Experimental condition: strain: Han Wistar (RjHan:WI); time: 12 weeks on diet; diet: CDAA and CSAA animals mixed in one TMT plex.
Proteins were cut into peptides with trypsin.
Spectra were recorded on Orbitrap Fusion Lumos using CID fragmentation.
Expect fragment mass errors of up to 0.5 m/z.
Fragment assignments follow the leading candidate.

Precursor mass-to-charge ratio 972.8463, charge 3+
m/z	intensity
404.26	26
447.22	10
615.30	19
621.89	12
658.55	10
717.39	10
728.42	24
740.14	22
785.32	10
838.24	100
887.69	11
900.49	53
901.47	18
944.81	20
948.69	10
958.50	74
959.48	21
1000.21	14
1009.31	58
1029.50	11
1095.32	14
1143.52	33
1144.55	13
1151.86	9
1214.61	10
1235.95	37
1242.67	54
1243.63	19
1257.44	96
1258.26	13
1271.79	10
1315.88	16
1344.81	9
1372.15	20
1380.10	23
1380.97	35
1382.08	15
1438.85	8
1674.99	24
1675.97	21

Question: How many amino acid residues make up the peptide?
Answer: It contains 22 residues.

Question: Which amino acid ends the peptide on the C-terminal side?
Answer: R = arginine.

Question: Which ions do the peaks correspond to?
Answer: 404.26: y3, 958.50: y8, 658.55: y9++, 740.14: y10++, 1674.99: y12, 838.24: y12++, 887.69: y13++, 944.81: y14++, 1009.31: y15++, 1095.32: y17++, 1151.86: y18++, 1235.95: y20++, 447.22: b2, 615.30: b4, 728.42: b5, 785.32: b6, 900.49: b7, 1029.50: b8, 1143.52: b9, 1242.67: b10, 621.89: b10++, 1438.85: b12, 1257.44: b19++, 1372.15: b21++, 1000.21: y15-H2O++, 1214.61: a10, 1315.88: y21++ or y9, 901.47: b7 M+1, 959.48: y8 M+1, 1144.55: b9 M+1, 1243.63: b10 M+1, 1675.97: y12 M+1

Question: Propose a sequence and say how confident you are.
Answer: [+229.1629]-GC[+57.0215]PALGDENVPVYK[+229.1629]PQTLDTQR
Estimated probability: 0.99

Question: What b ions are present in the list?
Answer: b2, b4, b5, b6, b7, b8, b9, b10, b12, b19 and b21.

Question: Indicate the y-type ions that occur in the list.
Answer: y3, y8, y9, y10, y12, y13, y14, y15, y17, y18 and y20.

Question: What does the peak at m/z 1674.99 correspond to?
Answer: The ion observed at m/z 1674.99 is y12. It represents the last 12 residues (PVYKPQTLDTQR), charge 1+.